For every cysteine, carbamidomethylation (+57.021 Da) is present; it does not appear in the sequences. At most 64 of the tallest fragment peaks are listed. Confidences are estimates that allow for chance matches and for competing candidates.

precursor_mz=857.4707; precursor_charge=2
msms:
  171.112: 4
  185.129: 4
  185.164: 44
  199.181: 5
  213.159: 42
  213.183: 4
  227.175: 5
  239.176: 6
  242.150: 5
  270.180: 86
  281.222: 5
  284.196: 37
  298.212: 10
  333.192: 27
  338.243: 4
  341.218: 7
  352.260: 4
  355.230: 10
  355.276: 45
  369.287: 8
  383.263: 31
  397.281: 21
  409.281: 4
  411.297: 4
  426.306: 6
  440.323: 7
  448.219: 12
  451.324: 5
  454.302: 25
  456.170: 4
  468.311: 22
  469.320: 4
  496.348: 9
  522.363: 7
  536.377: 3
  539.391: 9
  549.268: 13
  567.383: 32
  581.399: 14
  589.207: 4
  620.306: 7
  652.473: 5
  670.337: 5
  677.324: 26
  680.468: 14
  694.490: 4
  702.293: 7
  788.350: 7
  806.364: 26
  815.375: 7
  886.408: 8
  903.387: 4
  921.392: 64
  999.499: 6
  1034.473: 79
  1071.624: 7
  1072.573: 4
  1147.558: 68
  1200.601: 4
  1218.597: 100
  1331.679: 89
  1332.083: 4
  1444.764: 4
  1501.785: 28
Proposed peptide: VLGILALIDEGATDWK (prob. 0.99)
Formula: C79H128N18O24
Theoretical neutral mass: 1712.9349 Da
Mass error: -4.7 ppm
Explained intensity: 78%
Stretches of unproven order: V1-L2, W15-K16
Peak identities: 171.112 -> internal LG, 185.129 -> internal LA, 185.164 -> a2, 199.181 -> internal IL-CO, 213.159 -> b2, 227.175 -> internal IL, 270.180 -> b3, 284.196 -> internal LGI, 298.212 -> internal ILA, 333.192 -> y2, 383.263 -> b4, 397.281 -> internal LGIL, 411.297 -> internal ILAL, 448.219 -> y3, 496.348 -> b5, 539.391 -> a6, 549.268 -> y4, 567.383 -> b6, 620.306 -> y5, 652.473 -> a7, 677.324 -> y6, 680.468 -> b7, 788.350 -> y7-H2O, 806.364 -> y7, 903.387 -> y8-H2O, 921.392 -> y8, 1034.473 -> y9, 1147.558 -> y10, 1218.597 -> y11, 1331.679 -> y12, 1444.764 -> y13, 1501.785 -> y14

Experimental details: The origin of the sample is Cricetulus griseus. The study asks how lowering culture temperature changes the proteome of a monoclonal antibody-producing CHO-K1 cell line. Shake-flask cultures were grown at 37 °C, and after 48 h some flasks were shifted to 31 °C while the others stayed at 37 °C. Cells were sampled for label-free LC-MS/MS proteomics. Sample conditions: strain: CHO-K1 (monoclonal antibody producing); material: cells; medium: SFM-II; treatment: temperature shift to 31 °C. Cleavage enzyme: trypsin. Spectra from Orbitrap Eclipse, fragmentation method HCD.